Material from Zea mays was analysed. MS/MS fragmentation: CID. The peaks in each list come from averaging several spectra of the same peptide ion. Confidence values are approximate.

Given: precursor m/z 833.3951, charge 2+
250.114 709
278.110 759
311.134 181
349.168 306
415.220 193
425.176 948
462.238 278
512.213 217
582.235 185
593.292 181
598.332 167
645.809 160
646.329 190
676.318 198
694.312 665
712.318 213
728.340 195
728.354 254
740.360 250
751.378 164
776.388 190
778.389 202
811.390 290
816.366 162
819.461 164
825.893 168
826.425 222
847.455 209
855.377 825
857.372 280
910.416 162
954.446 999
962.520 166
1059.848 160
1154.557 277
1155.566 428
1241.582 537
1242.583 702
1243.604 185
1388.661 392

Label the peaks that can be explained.
a(2) (250.114), b(2) (278.110), YF internal (311.134), y(3) (349.168), SLVD internal (415.220), b(3) (425.176), b(4) (512.213), y(5) (593.292), b(6)-H2O (694.312), b(6) (712.318), y(6) (740.360), b(7) (811.390), y(7) (855.377), y(8) (954.446), y(10) (1154.557), y(11) (1241.582), y(11) isotope (1242.583), y(11) 2nd isotope (1243.604), y(12) (1388.661)

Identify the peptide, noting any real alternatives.
NYFSSLVDFMISDK - almost certain, 99%

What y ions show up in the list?
y3, y5, y6, y7, y8, y10, y11 and y12.

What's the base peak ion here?
The ion y(8) accounts for m/z 954.446: the last 8 residues (VDFMISDK), charge 1+.

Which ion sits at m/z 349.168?
m/z 349.168 is labelled y(3), which refers to the last 3 residues (SDK), charge 1+.

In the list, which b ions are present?
b2, b3, b4, b6 and b7.